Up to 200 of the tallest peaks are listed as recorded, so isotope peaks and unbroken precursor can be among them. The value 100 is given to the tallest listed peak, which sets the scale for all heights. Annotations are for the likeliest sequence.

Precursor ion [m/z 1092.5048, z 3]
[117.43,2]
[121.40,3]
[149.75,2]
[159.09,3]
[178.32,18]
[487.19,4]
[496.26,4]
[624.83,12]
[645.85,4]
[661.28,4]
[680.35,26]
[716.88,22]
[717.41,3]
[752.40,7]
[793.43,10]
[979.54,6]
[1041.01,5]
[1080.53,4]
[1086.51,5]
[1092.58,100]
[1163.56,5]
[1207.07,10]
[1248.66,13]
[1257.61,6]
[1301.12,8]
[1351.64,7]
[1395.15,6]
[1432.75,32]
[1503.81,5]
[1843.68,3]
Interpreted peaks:
m/z 496.26: y4
m/z 680.35: y6 +PS
m/z 793.43: y7 +L
m/z 979.54: y9 +SV
m/z 1248.66: y12 +PAT
m/z 624.83: y12 2+
m/z 1432.75: y14 +PS
m/z 716.88: y14 2+
m/z 1503.81: y15 +A
m/z 752.40: y15 2+
m/z 1041.01: y22 2+
m/z 1163.56: y25 2+ +SSA
m/z 1207.07: y26 2+ +S
m/z 1257.61: y27 2+ +T
m/z 1301.12: y28 2+ +S
m/z 1351.64: y29 2+ +T
m/z 1395.15: y30 2+ +S
m/z 487.19: b4
m/z 1086.51: parent-H2O 3+
m/z 159.09: immonium W
Likeliest peptide: WGDQSTSTSSSAGSTSSSAAPSPATSVLPSPSHR (prob. 0.90)
PTMs: none
Monoisotopic mass: 3274.4974 Da
Error: -1.5 ppm
Backbone bonds with an ion: 14 of 33
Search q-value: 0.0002
Order not shown by the fragments: W1-Q4, S10-A12, G13-A19, P21-S22, P23-T25, S26-V27, P29-S30, P31-R34

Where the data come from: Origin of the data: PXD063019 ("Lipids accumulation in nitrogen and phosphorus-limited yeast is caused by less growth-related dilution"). Organisms in this study: Yarrowia lipolytica and Rhodotorula toruloides. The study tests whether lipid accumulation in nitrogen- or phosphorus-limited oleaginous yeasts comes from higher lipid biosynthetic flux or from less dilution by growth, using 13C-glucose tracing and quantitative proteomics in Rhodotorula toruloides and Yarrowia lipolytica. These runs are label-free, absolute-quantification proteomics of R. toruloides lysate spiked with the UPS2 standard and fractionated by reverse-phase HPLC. Sample conditions: strain: IFO0880; material: cells; method: label-free data-dependent acquisition, Orbitrap Fusion Lumos. The digesting enzyme was trypsin. Frag. method: HCD.